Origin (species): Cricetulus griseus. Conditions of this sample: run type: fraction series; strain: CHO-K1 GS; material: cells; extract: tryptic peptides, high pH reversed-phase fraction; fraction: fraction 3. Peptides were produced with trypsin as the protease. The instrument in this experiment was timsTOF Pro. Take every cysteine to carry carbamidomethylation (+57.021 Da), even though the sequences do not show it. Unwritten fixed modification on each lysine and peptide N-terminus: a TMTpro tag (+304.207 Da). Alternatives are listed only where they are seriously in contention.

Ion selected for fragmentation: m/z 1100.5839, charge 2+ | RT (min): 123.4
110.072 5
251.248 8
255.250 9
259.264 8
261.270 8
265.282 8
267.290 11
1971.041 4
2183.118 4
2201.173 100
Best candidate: TSDIFGSPVTATAPLAHPN (confidence 60%)
Neutral mass: 2199.153 Da
Matched peaks: b17 at 1971.041, imm. H at 110.072